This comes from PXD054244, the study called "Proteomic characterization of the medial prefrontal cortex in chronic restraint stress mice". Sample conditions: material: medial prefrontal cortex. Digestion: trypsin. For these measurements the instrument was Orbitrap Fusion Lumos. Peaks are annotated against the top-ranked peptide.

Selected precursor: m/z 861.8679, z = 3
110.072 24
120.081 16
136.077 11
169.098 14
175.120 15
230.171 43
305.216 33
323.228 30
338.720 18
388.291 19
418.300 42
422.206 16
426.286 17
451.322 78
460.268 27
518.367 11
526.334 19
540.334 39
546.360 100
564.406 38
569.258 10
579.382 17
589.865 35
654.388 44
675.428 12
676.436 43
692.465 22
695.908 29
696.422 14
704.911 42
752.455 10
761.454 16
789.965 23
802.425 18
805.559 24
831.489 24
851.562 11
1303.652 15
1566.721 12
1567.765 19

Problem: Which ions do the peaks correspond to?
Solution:
451.32 y1
654.39 b6(2+)
704.91 b7(2+)
540.33 b4(2+)
564.41 y2
589.87 b5(2+)
305.22 cleaved tag
695.91 b7-H2O(2+)
831.49 b10-H2O(2+)
789.97 b9(2+)
692.47 y3
426.29 b2(2+)
579.38 y8-H2O(2+)
761.45 b8(2+)
851.56 b2
752.46 b8-H2O(2+)

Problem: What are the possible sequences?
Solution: [+304.2071]-K[+304.2071]NPMVETLGTVLQLK[+304.2071]
Probability correct: 99%
Could also be: -

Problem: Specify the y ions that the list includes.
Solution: y1, y2 and y3.

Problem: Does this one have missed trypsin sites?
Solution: The enzyme failed to cut after K1, giving a count of 1.

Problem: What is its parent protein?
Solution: Tyrosine-protein phosphatase non-receptor type 11 (Ptpn11, P35235), residues 199 to 213.

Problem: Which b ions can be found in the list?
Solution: b2, b4, b5, b6, b7, b8 and b9.